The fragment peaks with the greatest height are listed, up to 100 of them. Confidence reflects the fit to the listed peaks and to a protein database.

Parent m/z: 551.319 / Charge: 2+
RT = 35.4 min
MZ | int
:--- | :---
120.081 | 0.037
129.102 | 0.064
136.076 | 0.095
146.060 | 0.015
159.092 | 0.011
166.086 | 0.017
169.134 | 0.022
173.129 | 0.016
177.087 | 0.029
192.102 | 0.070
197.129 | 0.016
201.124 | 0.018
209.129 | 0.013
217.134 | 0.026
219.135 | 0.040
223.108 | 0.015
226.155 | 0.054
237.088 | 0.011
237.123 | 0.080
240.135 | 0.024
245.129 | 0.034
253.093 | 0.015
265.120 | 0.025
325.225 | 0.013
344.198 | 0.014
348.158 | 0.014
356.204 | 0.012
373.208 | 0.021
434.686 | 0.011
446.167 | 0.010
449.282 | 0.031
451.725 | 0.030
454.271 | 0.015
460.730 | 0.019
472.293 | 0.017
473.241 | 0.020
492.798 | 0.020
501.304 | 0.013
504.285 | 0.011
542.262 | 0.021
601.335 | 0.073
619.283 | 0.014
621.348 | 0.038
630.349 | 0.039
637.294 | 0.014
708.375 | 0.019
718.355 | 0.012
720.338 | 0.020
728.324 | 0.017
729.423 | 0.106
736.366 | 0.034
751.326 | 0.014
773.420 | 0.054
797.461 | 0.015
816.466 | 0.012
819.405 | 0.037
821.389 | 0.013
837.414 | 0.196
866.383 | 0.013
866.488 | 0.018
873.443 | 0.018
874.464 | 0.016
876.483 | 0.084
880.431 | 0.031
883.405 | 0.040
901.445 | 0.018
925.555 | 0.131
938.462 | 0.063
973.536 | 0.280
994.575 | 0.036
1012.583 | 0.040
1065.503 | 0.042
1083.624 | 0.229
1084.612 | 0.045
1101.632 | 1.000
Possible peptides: {"KPFVEKPVSA": "near certain"}
Theoretical neutral mass: 1100.6230 Da; Share of listed intensity explained: 53%; Backbone bonds with an ion: 7 of 9; Precursor neutral mass: 1100.623 Da
Marked peaks: 120.081 is Imm-F | 177.087 is y2 | 209.129 is b2-NH3 | 226.155 is b2 | 325.225 is int. KPV | 344.198 is int. PFV | 356.204 is y7-H2O++ | 373.208 is y4 | 454.271 is b8-H2O++ | 472.293 is b4 | 473.241 is int. PFVE | 501.304 is y5 | 504.285 is int. FVEK | 601.335 is b5 | 630.349 is y6 | 729.423 is b6 | 876.483 is y8 | 925.555 is b8 | 973.536 is y9 | 994.575 is b9-H2O | 1012.583 is b9 | 1101.632 is prec
Probably co-isolated: YTTDRVM[+15.9949]TV, charge 2, m/z 551.27; its peaks: 219.135 is y2 | 265.120 is b2 | 637.294 is b5 | 736.366 is b6 | 837.414 is y7 | 883.405 is b7 | 938.462 is y8

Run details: The sample was prepared from Homo sapiens. Conditions of this sample: material: primary tumor tissue (colon); clinical group: colorectal adenocarcinoma; extract: HLA class I peptides (W6/32 immunoprecipitation). The experiment did not involve protease digestion of the sample. The peptides were measured on Orbitrap Ascend.